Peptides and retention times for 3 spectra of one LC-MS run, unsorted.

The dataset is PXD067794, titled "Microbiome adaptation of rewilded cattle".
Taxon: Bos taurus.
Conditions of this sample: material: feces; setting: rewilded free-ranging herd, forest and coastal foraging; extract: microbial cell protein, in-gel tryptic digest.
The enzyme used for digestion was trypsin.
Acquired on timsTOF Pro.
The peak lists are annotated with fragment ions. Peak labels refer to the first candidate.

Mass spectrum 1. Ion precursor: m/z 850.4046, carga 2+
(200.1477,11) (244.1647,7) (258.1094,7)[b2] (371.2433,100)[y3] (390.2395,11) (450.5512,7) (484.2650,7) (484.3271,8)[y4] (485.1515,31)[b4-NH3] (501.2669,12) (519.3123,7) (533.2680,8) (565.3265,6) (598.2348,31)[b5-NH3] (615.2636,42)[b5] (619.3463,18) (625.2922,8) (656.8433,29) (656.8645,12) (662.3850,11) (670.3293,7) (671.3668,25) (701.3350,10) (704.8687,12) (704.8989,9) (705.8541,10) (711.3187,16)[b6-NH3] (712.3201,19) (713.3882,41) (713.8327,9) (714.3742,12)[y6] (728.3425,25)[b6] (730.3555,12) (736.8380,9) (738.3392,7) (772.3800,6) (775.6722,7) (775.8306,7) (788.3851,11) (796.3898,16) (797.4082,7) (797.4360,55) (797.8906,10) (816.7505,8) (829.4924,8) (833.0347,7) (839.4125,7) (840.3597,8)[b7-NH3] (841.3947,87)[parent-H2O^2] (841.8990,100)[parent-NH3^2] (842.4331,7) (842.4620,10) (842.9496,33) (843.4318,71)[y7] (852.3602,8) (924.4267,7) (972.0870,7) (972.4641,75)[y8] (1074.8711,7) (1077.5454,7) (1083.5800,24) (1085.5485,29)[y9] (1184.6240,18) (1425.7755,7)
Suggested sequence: QEEDLIEEDDIPVR
Certainty: 99%
Recorded at 47.1 min

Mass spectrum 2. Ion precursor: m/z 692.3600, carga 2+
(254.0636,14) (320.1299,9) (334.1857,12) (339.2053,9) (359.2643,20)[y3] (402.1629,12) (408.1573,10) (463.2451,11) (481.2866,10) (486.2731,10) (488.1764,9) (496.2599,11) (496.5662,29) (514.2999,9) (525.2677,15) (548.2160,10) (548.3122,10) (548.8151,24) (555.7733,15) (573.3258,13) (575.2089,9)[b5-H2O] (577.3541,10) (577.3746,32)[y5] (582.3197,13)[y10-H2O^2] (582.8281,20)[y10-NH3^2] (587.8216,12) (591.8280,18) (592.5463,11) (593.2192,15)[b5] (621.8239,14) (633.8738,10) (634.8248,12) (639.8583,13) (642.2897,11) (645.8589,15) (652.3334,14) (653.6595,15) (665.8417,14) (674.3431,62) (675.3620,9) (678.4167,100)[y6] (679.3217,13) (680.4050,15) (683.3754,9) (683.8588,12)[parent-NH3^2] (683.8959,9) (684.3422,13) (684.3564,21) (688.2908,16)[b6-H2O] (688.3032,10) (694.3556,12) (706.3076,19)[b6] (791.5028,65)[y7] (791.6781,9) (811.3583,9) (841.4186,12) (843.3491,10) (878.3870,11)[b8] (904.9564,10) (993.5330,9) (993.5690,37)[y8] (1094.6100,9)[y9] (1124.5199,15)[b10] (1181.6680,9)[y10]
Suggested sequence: DSSTW[+15.9949]LTAFVLK
Certainty: 90%
Recorded at 73.5 min

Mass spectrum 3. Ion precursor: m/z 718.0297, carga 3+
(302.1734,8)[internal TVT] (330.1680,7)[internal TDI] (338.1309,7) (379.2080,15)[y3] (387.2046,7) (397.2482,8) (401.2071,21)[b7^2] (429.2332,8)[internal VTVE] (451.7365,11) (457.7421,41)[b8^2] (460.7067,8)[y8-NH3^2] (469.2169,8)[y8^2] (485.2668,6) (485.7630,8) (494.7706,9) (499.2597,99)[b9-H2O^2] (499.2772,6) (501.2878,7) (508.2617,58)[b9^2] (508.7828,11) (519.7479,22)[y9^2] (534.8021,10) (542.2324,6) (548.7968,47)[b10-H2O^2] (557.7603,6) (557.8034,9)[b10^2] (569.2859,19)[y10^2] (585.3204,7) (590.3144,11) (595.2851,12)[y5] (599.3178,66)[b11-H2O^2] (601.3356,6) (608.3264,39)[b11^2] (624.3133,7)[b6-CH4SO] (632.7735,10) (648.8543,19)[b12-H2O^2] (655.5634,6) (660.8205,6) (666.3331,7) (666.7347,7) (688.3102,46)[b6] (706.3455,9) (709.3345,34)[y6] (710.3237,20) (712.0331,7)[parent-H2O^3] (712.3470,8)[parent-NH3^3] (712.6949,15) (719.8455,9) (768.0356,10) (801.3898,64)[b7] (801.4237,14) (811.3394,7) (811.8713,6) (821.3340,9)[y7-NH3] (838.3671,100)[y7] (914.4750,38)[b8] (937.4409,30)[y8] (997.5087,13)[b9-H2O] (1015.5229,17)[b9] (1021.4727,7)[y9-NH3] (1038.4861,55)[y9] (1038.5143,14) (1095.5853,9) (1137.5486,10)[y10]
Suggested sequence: M[+15.9949]RPATDILTVTVENSQ[+0.9840]GFR
Certainty: 90%
Other contenders: MRP[+15.9949]ATDILTVTVENSQ[+0.9840]GFR (prob. 10%)
Recorded at 52.9 min